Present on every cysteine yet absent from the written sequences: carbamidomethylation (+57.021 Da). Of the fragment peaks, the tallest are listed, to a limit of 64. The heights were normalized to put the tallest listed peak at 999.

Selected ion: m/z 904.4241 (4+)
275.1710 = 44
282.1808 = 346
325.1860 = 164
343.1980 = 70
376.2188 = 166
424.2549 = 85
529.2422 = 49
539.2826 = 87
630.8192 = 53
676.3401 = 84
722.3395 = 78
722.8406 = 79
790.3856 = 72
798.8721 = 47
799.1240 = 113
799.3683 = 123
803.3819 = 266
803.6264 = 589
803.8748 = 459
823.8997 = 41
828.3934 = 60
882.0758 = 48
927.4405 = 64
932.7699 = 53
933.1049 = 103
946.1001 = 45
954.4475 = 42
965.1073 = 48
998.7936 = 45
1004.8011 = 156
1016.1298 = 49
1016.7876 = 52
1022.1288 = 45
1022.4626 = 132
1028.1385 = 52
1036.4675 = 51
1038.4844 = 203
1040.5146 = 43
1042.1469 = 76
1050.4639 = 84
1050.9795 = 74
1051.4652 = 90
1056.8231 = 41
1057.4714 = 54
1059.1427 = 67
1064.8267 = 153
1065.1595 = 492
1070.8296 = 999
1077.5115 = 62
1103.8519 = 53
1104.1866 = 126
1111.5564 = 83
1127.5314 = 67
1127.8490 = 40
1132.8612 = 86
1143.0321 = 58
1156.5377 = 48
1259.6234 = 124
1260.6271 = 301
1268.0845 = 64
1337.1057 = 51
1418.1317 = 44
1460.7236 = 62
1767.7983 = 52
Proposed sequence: unidentified
Precursor neutral mass: 3613.667 Da

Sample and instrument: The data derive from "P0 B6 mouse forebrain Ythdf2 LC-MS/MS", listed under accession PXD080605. In terms of species, the sample is from Mus musculus. The study identifies proteins that interact with the m6A reader Ythdf2 in newborn (P0) mouse forebrain, and asks how m6A loss changes these interactions. Forebrain lysates from Mettl14 Nestin-Cre conditional knockout and wild-type mice were immunoprecipitated with an anti-Ythdf2 antibody or with control IgG, and the bound proteins were analysed by LC-MS/MS. Sample details: strain: C57BL/6; material: forebrain; time: postnatal day 0; genotype: Mettl14 conditional knockout (Nestin-Cre); treatment: Ythdf2 antibody pull-down; extract: co-immunoprecipitation, in-gel digest. Digestion protease: trypsin. Note that the data were acquired on Q Exactive Plus with HCD fragmentation.